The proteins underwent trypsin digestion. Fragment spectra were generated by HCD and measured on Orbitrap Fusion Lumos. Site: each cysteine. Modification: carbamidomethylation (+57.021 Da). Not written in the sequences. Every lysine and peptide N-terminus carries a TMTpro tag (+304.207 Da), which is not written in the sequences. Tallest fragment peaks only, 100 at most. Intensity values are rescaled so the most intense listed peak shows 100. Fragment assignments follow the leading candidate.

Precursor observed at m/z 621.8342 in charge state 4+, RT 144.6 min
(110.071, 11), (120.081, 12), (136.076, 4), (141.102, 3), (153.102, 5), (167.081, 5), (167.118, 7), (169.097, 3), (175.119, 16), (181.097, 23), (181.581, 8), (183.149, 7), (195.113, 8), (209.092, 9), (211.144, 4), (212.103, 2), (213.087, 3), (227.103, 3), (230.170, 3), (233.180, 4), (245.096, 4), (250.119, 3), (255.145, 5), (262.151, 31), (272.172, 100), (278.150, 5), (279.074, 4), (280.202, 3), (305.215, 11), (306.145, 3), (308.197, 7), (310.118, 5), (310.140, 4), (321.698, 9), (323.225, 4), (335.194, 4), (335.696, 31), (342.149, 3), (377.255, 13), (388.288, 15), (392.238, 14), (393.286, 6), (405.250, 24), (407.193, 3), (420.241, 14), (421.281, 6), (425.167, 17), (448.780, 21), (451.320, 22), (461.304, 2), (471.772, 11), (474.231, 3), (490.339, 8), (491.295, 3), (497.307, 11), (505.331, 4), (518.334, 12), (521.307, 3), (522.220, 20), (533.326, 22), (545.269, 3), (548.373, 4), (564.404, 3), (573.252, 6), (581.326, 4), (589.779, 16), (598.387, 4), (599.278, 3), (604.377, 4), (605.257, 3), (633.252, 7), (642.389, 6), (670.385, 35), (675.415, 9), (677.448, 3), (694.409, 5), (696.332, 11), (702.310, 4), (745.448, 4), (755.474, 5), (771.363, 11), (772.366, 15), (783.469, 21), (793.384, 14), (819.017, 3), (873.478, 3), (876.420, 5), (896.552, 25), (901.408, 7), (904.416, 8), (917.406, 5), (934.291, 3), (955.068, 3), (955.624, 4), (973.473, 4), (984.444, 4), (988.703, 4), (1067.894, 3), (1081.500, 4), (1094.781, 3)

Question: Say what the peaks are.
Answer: 175.119 y1; 272.172 y2; 599.278 y5; 696.332 y6; 793.384 y7; 420.241 b1; 533.326 b2; 670.385 b3; 335.696 b3++; 783.469 b4; 392.238 b4++; 896.552 b5; 448.780 b5++; 497.307 b6++; 255.145 y2-NH3; 876.420 y8-H3PO4; 973.473 y9-H3PO4; 505.331 a2; 642.389 a3; 755.474 a4; 167.118 int. PP-CO; 183.149 int. LP-CO; 195.113 int. PP; 211.144 int. LP; 213.087 int. PD; 279.074 int. PT(+79.97); 308.197 int. LPP; 310.140 int. PPD; 405.250 int. LPPP; 407.193 int. PPPD; 421.281 int. ILPP; 425.167 int. PPDD; 518.334 int. PPPLI; 522.220 int. PPPDD; 110.071 immonium H; 305.215 whole tag

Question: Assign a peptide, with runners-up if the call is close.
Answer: DLHILPPPLIPT(+79.97)PPPDDPR
Estimated confidence: 0.99

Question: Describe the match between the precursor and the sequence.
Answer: -2.9 ppm, based on a calculated m/z of 621.8360.